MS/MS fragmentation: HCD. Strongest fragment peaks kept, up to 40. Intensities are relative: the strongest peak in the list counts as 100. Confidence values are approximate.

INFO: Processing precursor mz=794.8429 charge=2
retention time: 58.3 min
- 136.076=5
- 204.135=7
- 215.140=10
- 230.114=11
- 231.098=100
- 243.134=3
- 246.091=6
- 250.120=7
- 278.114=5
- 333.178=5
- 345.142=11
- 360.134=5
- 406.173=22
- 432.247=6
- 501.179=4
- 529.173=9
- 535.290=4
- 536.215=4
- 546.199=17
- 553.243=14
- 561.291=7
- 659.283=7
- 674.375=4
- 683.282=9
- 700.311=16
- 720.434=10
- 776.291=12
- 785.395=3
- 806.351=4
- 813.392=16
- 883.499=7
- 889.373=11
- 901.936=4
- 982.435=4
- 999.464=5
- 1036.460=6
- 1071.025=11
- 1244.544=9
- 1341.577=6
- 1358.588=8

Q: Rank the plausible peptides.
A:
1) NYQFFIGENMNPD | 99%

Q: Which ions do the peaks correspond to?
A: 231.098 y2, 345.142 y3, 776.291 y7, 889.373 y8, 278.114 b2, 406.173 b3, 553.243 b4, 700.311 b5, 813.392 b6, 999.464 b8, 1244.544 b10, 1358.588 b11, 536.215 b4-NH3, 683.282 b5-NH3, 982.435 b8-NH3, 250.120 a2, 246.091 NM internal, 360.134 NMN internal, 136.076 Imm-Y

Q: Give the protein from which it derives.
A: Translationally-controlled tumor protein (TPT1, P13693), residues 131 to 143.

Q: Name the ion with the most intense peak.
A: At m/z 231.098: y2, corresponding to the last 2 residues (PD), charge 1+.

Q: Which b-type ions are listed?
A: b2, b3, b4, b5, b6, b8, b10 and b11.